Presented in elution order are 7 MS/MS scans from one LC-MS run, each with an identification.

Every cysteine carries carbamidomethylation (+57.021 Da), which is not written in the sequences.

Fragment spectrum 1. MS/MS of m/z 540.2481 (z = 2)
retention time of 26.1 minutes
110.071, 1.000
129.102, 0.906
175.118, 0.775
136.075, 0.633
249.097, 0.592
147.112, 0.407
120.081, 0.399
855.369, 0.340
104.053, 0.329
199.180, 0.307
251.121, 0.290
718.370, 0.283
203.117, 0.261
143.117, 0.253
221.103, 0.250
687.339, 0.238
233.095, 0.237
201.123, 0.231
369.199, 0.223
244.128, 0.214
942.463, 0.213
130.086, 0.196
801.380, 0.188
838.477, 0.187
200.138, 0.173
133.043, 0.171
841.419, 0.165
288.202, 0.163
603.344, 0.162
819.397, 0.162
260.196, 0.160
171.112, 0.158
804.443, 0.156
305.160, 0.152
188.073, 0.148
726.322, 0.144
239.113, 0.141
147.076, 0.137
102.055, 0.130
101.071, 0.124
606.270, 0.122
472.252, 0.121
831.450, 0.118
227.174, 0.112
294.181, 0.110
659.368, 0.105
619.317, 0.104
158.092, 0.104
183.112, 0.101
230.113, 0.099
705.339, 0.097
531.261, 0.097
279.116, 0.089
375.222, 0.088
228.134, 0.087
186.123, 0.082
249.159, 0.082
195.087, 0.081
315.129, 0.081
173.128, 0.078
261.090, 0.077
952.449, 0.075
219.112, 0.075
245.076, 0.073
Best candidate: MECANVDLK
How sure: 90%
Formula: C43H74N12O16S2; Calculated mass: 1078.4787 Da; Bonds covered: 5 of 8; Source protein: Sorting nexin-30-like (LOC116300180, A0A6P8IBU1); Order not fixed by the main ion series: M1-E2, A4-V6
Annotated peaks:
y1-H2O+	129.10
y1+	147.11
imm. M	104.05
a2+	233.10
y1-NH3+	130.09
y7-H2O+	801.38
imm. C(cam)	133.04
y7+	819.40
y2+	260.20
imm. E	102.06
y6+	659.37
y3+	375.22
b2+	261.09

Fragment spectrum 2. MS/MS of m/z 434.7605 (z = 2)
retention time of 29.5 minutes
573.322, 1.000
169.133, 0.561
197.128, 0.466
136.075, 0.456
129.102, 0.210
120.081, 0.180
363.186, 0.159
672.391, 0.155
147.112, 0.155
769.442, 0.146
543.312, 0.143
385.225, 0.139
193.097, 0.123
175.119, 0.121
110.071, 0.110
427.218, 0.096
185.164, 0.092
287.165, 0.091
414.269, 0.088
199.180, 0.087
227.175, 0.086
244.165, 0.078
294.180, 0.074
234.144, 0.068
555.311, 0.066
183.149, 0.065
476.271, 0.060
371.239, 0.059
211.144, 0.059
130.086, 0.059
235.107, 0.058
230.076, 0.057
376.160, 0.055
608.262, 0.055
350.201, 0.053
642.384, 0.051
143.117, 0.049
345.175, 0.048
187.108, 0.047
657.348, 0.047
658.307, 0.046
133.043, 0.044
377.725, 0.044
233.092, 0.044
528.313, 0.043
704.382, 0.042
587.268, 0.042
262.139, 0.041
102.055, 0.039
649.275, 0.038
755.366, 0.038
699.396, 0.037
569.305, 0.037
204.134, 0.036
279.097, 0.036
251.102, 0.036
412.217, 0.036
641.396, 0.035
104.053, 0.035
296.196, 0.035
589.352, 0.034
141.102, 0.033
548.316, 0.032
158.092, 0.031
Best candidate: VPVPLTDK
How sure: 99%
Formula: C40H69N9O12; Calculated mass: 867.5066 Da; Bonds covered: 7 of 7; Source protein: Cell cycle control protein 50A-like isoform X1 (LOC116297285, A0A6P8I0U1); Order not fixed by the main ion series: none
Annotated peaks:
y5+	573.32
a2+	169.13
b2+	197.13
y1-H2O+	129.10
y3+	363.19
y6+	672.39
y1+	147.11
y7+	769.44
y7++	385.23
int(PLTD)	427.22
y5++	287.17
int(PVP)	294.18
y5-H2O+	555.31
int(PL-CO)	183.15
y4+	476.27
int(PL)	211.14
y1-NH3+	130.09
y3-H2O+	345.18
y2+	262.14
b3+	296.20

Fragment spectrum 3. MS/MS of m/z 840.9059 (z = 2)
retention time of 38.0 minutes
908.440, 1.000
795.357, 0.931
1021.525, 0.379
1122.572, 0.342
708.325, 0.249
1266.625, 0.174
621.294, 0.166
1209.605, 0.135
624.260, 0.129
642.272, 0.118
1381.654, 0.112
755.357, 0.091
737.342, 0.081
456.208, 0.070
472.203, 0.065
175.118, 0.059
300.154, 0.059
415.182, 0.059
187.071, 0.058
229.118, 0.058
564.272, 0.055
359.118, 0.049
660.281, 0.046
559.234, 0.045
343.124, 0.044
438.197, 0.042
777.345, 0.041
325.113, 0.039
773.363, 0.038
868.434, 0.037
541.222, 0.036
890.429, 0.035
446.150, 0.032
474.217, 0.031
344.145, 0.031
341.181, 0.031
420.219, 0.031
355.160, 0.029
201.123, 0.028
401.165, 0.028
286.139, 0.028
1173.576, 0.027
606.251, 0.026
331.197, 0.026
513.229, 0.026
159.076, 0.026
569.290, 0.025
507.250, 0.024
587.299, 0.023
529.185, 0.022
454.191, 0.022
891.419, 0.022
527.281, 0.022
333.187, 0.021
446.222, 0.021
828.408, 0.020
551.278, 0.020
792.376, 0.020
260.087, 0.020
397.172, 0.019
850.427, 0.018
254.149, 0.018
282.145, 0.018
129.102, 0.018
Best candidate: ADLDGSTIISSGGSSSAR
How sure: 99%
Formula: C66H113N21O30; Calculated mass: 1679.7962 Da; Bonds covered: 15 of 17; Source protein: Hemicentin-1-like (LOC116296164, A0A6P8I5H0); Order not fixed by the main ion series: A1-D2, S16-A17
Annotated peaks:
y10+	908.44
y9+	795.36
y11+	1021.53
y12+	1122.57
y8+	708.33
y14+	1266.63
y7+	621.29
y13+	1209.61
b7-H2O+	642.27
y15+	1381.65
b8-H2O+	755.36
b5+	472.20
y1+	175.12
b3+	300.15
b4+	415.18
b2+	187.07
int(DL)	229.12
y6+	564.27
b7+	660.28
b6+	559.23
y9-H2O+	777.35
b8+	773.36
b9-H2O+	868.43
b6-H2O+	541.22
y10-H2O+	890.43
int(DLD)	344.15
y4+	420.22
int(IS)	201.12
int(DLDG)	401.17
int(LDG)	286.14
a2+	159.08
y5+	507.25
b5-H2O+	454.19
y10-NH3+	891.42
y3+	333.19
int(DGS)	260.09
b4-H2O+	397.17
b3-H2O+	282.15

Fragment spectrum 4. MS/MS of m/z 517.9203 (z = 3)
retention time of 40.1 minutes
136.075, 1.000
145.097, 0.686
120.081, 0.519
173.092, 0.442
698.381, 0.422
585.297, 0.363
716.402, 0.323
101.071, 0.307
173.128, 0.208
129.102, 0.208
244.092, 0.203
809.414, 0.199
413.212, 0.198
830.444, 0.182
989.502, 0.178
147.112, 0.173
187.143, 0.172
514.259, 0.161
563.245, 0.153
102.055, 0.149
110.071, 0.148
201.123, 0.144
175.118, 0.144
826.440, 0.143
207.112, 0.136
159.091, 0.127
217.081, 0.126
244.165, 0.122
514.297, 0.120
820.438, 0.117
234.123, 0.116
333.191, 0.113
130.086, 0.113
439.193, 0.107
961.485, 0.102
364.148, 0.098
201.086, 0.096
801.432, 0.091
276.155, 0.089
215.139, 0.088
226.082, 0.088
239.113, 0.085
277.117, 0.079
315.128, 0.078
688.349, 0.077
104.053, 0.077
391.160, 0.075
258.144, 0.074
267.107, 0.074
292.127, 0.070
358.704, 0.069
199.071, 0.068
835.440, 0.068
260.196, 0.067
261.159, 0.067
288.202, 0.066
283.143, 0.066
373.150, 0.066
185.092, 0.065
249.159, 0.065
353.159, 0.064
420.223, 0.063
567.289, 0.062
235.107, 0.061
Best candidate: TAENFYQLATHEK
How sure: 99%
Formula: C69H102N18O23; Calculated mass: 1550.7365 Da; Bonds covered: 9 of 12; Source protein: Peptidyl-prolyl cis-trans isomerase (LOC116286992, A0A6P8HAF1); Order not fixed by the main ion series: T1-A2, E3-F5
Annotated peaks:
imm. Y	136.08
a2+	145.10
imm. F	120.08
b2+	173.09
y6+	698.38
y5+	585.30
imm. Q	101.07
y1-H2O+	129.10
int(EN)	244.09
y7-NH3+	809.41
y3+	413.21
y8+	989.50
y1+	147.11
y4+	514.26
b5+	563.25
imm. E	102.06
imm. H	110.07
y7+	826.44
y3++	207.11
y1-NH3+	130.09
int(ATHE)	439.19
int(AE)	201.09
y2+	276.16
int(EN-H2O)	226.08
int(TH)	239.11
int(AEN)	315.13
int(ENF)	391.16
y2-H2O+	258.14
int(HE)	267.11
int(YQ)	292.13
int(ENF-H2O)	373.15
y5-H2O+	567.29

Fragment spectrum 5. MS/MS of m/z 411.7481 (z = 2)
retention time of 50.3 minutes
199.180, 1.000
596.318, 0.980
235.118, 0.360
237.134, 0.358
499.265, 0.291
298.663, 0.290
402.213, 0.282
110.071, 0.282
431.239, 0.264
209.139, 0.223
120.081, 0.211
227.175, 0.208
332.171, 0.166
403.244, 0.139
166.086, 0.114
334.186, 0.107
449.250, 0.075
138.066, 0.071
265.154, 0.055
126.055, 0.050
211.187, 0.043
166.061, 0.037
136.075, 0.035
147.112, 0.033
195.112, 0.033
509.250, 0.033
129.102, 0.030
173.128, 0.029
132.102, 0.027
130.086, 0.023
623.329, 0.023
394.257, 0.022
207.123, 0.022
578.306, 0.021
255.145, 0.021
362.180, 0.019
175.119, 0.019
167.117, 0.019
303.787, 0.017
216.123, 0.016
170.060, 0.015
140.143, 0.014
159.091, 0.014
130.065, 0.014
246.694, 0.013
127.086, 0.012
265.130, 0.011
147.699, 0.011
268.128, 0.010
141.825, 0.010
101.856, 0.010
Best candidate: ILPPHVF
How sure: 99%
Formula: C42H63N9O8; Calculated mass: 821.4800 Da; Bonds covered: 5 of 6; Source protein: Fumarylacetoacetase (LOC116295459, A0A6P8HUT2); Order not fixed by the main ion series: none
Annotated peaks:
a2+	199.18
y5+	596.32
int(PH)	235.12
int(HV)	237.13
y4+	499.27
y5++	298.66
y3+	402.21
imm. H	110.07
int(PPHV)	431.24
int(HV-CO)	209.14
imm. F	120.08
b2+	227.18
int(PPH)	332.17
y1+	166.09
int(PHV)	334.19
y2+	265.15
int(PP)	195.11
int(PH-CO)	207.12
int(PP-CO)	167.12

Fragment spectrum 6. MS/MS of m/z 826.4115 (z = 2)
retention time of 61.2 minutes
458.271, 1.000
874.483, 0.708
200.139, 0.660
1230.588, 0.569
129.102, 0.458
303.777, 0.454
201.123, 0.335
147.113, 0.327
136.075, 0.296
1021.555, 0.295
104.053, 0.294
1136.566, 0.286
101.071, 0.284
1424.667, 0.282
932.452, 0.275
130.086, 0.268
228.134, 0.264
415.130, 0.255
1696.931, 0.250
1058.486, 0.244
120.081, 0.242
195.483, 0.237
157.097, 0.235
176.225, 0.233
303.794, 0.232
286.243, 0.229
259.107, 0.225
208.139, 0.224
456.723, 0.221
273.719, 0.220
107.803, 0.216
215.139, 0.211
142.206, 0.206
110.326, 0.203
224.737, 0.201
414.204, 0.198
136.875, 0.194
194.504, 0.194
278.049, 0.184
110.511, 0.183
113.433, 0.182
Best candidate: QVSSNDFPSLDTLTK
How sure: 90%
Formula: C71H114N18O27; Calculated mass: 1650.8101 Da; Bonds covered: 5 of 14; Source protein: threonine--tRNA ligase (LOC116290783, A0A6P8HM74); Order not fixed by the main ion series: Q1-V2, S3-N5, P8-T14
Annotated peaks:
y8+	874.48
a2+	200.14
y1-H2O+	129.10
y1+	147.11
y9+	1021.56
y10+	1136.57
a1+	101.07
y13+	1424.67
y1-NH3+	130.09
b2+	228.13
b10-NH3+	1058.49
imm. F	120.08

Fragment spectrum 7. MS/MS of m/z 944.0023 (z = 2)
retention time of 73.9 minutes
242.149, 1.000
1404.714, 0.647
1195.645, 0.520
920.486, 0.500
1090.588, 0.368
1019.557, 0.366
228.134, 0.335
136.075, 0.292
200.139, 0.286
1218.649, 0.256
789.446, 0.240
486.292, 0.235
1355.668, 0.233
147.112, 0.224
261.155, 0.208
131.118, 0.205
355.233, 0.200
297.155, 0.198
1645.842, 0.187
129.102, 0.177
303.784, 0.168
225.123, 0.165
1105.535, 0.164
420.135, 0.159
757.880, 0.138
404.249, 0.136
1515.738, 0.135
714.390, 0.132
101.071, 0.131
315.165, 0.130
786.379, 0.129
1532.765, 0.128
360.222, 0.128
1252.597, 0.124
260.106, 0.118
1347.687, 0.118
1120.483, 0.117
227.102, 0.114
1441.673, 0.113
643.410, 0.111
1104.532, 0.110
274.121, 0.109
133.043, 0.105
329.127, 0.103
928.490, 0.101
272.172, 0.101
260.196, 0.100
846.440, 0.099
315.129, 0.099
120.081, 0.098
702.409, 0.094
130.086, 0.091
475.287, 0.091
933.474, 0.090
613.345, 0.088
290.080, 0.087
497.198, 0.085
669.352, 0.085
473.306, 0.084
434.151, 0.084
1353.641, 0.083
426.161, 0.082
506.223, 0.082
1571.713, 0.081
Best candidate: LQIQGEQAVMSNIASGIK
How sure: 99%
Formula: C80H139N23O27S; Calculated mass: 1885.9931 Da; Bonds covered: 14 of 17; Source protein: Mitochondrial uncoupling protein 3-like (LOC116300236, A0A6P8IEX6); Order not fixed by the main ion series: L1-Q2, N12-I13, S15-G16
Annotated peaks:
b2+	242.15
y14+	1404.71
y9+	920.49
y11+	1090.59
y10+	1019.56
int(NI)	228.13
int(NI-CO)	200.14
y12+	1218.65
y8+	789.45
y1+	147.11
b3+	355.23
int(SNI-H2O)	297.16
y16+	1645.84
y1-H2O+	129.10
b2-NH3+	225.12
y15-H2O++	757.88
y4+	404.25
y15-NH3+	1515.74
imm. Q	101.07
int(SNI)	315.17
y15+	1532.77
y13+	1347.69
y2+	260.20
int(QGE)	315.13
y7+	702.41
y1-NH3+	130.09
y5+	475.29
b6+	669.35

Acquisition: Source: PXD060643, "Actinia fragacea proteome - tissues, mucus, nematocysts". The material is from Actinia fragacea. Experimental condition: material: nematocysts; extract: SDT buffer protein extract, trypsin digest. Enzyme used for proteolysis: trypsin. The instrument used was Q Exactive HF.